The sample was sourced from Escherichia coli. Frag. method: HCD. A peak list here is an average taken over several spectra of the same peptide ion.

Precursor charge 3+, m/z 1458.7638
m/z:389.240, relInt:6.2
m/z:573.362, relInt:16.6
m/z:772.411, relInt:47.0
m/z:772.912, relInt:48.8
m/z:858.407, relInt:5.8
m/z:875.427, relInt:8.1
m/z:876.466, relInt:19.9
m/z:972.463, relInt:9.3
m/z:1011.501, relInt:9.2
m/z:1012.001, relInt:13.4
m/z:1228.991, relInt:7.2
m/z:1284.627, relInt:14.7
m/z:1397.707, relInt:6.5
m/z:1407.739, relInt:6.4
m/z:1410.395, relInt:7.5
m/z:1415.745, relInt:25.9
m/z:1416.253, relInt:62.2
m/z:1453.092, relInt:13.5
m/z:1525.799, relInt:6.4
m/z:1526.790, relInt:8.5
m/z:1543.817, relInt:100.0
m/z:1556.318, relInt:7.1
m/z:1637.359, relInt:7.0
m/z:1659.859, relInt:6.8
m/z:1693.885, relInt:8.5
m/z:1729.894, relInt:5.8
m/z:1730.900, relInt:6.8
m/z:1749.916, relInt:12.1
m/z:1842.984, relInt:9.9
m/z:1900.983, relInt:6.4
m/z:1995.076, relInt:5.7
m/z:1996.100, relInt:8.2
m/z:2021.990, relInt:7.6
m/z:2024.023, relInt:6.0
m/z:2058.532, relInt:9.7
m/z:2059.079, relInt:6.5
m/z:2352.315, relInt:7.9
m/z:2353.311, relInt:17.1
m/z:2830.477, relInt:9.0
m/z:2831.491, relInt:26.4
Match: TVINFDN(deam)AIIAAGSRPIQLPFIPHEDPRIWDSTDALELK
How sure: low, 45%
Not ruled out: TVIN(deam)FDNAIIAAGSRPIQLPFIPHEDPRIWDSTDALELK (very low, 10%)
Positional isomers that this scan does not fully resolve.
Assigned peaks for the leading candidate: y3 at 389.240, y5 at 573.362, y13++ at 772.411, b15++ at 772.912, b8-H2O at 858.407, y8 at 876.466, b9-NH3 at 972.463, y17++ at 1011.501, y17++ 13C at 1012.001, b13-NH3 at 1284.627, b26-NH3++ at 1407.739, y24++ at 1415.745, b26++ at 1416.253, prec-NH3+++ at 1453.092, y13-H2O at 1525.799, b15-H2O at 1526.790, y13 at 1543.817, b31++ at 1749.916, y33++ at 1842.984, b19 at 1996.100, y17 at 2021.990, b22 at 2353.311, y24 at 2830.477, b26 at 2831.491